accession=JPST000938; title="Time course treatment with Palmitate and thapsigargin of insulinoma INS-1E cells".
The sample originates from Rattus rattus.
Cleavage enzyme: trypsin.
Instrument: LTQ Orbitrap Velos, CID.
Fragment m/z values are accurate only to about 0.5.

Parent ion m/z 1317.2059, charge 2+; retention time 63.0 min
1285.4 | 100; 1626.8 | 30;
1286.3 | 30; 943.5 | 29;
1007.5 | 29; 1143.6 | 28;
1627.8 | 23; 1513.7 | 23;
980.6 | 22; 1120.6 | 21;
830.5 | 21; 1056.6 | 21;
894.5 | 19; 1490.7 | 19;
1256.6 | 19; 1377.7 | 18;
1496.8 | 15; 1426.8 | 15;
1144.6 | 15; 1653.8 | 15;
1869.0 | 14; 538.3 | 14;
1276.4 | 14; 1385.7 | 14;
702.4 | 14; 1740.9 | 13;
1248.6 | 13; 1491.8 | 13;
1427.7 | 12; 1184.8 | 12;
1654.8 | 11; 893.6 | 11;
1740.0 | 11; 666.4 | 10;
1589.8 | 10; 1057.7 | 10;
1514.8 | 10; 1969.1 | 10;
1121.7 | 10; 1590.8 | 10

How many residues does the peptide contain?
A total of 17 residues.

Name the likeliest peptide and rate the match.
(itraq8)-NM(ox)AEQIIQEIYSQVQSK(itraq8), probability 99%

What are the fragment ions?
538.3 -> y2 or a2; 666.4 -> y3; 893.6 -> y5; 894.5 -> b5; 980.6 -> y6; 1007.5 -> b6; 1120.6 -> b7; 1121.7 -> b7 isotope; 1143.6 -> y7; 1144.6 -> y7 isotope; 1248.6 -> b8; 1256.6 -> y8; 1377.7 -> b9; 1385.7 -> y9; 1490.7 -> b10; 1491.8 -> b10 isotope; 1496.8 -> y10-NH3; 1513.7 -> y10; 1514.8 -> y10 isotope; 1626.8 -> y11; 1627.8 -> y11 isotope; 1653.8 -> b11; 1654.8 -> b11 isotope; 1740.0 -> y12; 1740.9 -> b12; 1869.0 -> b13

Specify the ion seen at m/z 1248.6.
The annotation at m/z 1248.6 is b8, which stands for the first 8 residues (NMAEQIIQ), charge 1+.

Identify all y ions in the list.
y3, y5, y6, y7, y8, y9, y10, y11 and y12.

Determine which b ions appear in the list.
b5, b6, b7, b8, b9, b10, b11, b12 and b13.